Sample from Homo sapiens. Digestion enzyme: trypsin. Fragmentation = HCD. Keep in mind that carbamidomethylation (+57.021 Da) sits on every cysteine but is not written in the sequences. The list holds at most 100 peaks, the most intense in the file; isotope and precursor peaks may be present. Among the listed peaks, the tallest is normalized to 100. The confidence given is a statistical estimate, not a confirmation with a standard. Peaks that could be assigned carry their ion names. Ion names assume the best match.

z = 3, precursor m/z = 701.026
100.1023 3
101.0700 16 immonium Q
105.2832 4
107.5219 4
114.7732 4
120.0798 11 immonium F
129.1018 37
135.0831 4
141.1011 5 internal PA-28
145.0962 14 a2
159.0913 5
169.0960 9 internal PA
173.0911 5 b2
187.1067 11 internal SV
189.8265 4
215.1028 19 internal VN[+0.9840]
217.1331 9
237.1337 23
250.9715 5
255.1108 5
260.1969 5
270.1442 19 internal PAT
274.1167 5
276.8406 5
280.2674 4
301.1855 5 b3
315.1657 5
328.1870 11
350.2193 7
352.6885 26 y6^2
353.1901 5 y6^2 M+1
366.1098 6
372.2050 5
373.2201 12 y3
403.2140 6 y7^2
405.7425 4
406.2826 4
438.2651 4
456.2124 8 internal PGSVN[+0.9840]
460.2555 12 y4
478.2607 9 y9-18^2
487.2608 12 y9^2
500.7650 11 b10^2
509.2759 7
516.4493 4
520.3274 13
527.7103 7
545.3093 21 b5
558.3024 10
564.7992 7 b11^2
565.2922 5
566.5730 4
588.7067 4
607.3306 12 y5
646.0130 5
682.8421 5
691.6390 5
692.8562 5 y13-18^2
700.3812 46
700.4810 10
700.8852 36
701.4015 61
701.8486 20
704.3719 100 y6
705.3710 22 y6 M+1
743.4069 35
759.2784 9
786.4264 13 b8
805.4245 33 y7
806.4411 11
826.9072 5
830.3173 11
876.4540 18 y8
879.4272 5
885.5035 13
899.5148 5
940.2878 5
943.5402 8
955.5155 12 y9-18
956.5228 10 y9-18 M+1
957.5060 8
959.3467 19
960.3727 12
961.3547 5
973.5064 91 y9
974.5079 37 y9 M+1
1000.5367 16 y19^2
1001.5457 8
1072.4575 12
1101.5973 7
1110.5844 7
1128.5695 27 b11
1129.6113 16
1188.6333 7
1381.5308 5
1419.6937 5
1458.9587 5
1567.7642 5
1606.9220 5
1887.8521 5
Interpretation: TAKPFPGSVN[+0.9840]QPATPFSPTR
Chance of being right: 0.75
Close rivals: TAKPFPGSVNQ[+0.9840]PATPFSPTR, 0.20
Too few site-determining ions to place the modification firmly.
From protein: Synaptopodin-2 (SYNPO2, Q9UMS6)
Species: Homo sapiens
Measured neutral mass: 2100.056 Da